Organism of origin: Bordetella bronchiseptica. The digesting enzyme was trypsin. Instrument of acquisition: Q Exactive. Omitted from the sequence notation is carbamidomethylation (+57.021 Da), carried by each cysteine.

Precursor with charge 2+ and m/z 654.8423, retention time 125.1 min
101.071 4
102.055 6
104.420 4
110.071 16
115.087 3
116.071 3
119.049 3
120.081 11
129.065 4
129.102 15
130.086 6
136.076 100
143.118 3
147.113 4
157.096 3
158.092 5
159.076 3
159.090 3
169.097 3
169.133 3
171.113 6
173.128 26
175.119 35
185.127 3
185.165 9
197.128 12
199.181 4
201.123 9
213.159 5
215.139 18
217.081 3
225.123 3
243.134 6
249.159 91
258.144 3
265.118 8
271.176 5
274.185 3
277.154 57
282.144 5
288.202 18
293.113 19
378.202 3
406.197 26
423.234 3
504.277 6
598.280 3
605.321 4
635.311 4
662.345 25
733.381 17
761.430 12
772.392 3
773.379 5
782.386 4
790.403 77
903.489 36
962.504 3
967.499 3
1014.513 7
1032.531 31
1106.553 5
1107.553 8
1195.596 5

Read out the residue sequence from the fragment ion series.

The 2+ precursor at m/z 654.8423 corresponds to a neutral mass of 1307.670 Da.

The y series goes from the C-terminus, and its starting value is water plus a proton (19.018):
y1 175.119: +156.101 = R
y2 288.202: +113.083 = L/I
y4 504.277: +216.075 = a gap that may be D + T, or E + S (this step gives no order)
y5 605.321: +101.044 = T
y6 662.345: +57.024 = G
y7 733.381: +71.036 = A
y8 790.403: +57.022 = G
y9 903.489: +113.086 = L/I
y10 1032.531: +129.042 = E
y11 1195.596: +163.065 = Y
Last y ion to whole peptide (MH+): 113.08 = L/I

b series, read from the N-terminus, beginning at a proton (1.007):
b2 277.154: +276.147 = a gap that may be L/I + Y (this step gives no order)
b3 406.197: +129.043 = E

Combined: LYELGAGT[216.075 Da]LR. These steps give only the mass of each gap. I and L are not distinguished.

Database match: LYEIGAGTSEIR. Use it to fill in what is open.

216.075: SE, 216.075 by calculation
Whole peptide: calculated 1307.672 Da, measured 1307.670.

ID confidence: secure, 99%
Peak annotations: 101.071 (int(GA-CO)), 102.055 (E immonium), 129.065 (int(GA)), 136.076 (Y immonium), 143.118 (int(IG-CO)), 158.092 (y1-NH3), 159.076 (int(GT)), 171.113 (int(IG)), 175.119 (y1), 215.139 (int(EI-CO)), 217.081 (int(SE)), 225.123 (int(EI-H2O)), 243.134 (int(EI)), 249.159 (a2), 265.118 (int(YE-CO)), 271.176 (y2-NH3), 277.154 (b2), 288.202 (y2), 293.113 (int(YE)), 378.202 (a3), 406.197 (b3), 504.277 (y4), 605.321 (y5), 662.345 (y6), 733.381 (y7), 772.392 (y8-H2O), 773.379 (y8-NH3), 790.403 (y8), 903.489 (y9), 1014.513 (y10-H2O), 1032.531 (y10), 1195.596 (y11)
Likely interfering peptide: SLGSSNPYNLVR, charge 2, m/z 653.84; its peaks: 201.123 (b2), 258.144 (b3), 274.185 (y2), 761.430 (y6), 962.504 (y8), 1106.553 (y10)